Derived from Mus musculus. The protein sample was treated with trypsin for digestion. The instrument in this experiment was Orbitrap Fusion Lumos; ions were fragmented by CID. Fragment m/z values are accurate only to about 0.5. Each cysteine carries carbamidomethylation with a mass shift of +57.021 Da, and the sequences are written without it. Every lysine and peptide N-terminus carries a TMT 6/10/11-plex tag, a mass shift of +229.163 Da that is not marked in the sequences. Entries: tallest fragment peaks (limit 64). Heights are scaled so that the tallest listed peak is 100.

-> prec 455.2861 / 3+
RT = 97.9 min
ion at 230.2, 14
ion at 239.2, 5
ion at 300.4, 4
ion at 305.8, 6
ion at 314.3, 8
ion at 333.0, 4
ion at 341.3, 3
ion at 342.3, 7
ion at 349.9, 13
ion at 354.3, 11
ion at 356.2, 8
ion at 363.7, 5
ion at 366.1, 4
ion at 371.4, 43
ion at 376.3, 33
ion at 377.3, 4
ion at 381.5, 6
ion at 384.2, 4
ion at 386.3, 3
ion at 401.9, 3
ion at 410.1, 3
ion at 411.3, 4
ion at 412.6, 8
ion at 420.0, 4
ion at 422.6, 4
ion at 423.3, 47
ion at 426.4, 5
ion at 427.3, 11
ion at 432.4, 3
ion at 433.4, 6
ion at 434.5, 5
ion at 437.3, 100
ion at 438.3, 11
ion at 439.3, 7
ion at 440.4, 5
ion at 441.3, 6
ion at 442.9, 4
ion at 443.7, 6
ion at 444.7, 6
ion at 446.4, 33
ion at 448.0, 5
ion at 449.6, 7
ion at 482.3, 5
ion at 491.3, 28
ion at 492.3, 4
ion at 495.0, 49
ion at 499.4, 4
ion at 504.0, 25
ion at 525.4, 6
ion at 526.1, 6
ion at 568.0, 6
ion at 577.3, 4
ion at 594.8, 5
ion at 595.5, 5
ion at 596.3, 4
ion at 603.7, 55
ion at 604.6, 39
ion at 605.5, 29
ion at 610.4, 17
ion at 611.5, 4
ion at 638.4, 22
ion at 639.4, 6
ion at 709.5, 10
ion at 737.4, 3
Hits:
1) RLQVFDK, 0.99
Mods: only the fixed ones | Elemental formula: C57[13C]8H108N14[15N]2O15 | Calculated monoisotopic mass: 1362.8389 Da | Share of listed intensity explained: 34% | Bonds covered: 6 of 6 | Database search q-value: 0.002 | Source protein: NHL repeat-containing protein 3 (Nhlrc3, Q8CCH2) | Location: 236-242 | Taxon: Mus musculus | Stretches of unproven order: none
Peak identities: 376.3 = y1; 377.3 = y1 iso1; 386.3 = b1; 437.3 = b5 2+; 491.3 = y2; 492.3 = y2 iso1; 495.0 = b6 2+; 499.4 = b2; 610.4 = b3-NH3; 611.5 = b3-NH3 iso1; 638.4 = y3; 639.4 = y3 iso1; 737.4 = y4